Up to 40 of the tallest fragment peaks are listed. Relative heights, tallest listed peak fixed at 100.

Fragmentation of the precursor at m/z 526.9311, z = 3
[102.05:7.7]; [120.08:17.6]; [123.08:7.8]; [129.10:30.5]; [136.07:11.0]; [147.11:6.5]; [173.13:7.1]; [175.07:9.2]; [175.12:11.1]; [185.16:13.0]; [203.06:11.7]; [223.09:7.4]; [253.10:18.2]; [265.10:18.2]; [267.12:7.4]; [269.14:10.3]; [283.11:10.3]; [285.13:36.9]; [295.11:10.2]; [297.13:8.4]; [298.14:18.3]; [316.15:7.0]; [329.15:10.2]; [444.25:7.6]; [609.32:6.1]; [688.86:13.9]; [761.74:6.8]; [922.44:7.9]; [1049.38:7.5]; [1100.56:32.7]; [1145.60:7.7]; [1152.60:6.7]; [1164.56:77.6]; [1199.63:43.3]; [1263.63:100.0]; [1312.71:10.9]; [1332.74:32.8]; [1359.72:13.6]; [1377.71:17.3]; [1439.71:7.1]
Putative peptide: DSIVLELDREM(ox)SR
Estimated confidence: good, 90%
Modified residues: oxidation on M11
Chemical formula: C64H111N19O25S
Precursor mass error: -0.3 ppm
Cleavages seen: 5 of 12
Protein's organism: Mus musculus
Order taken from the database: D1-S2, L5-E6, L7-S12
Ion assignments: 102.05 = immonium E; 175.07 = a2; 175.12 = y1; 203.06 = b2; 298.14 = b3-H2O; 316.15 = b3; 688.86 = y11++; 922.44 = y7; 1100.56 = y9-CH4SO; 1164.56 = y9; 1199.63 = y10-CH4SO; 1263.63 = y10; 1312.71 = y11-CH4SO

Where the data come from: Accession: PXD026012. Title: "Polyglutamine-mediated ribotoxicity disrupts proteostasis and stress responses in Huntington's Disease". Species listed for the study: Homo sapiens and Mus musculus. Sample details: method: HCD, Orbitrap MS/MS peak list (MaxQuant). Protease for the digest: trypsin. The software merged each recognised isotope cluster into one peak at charge 1.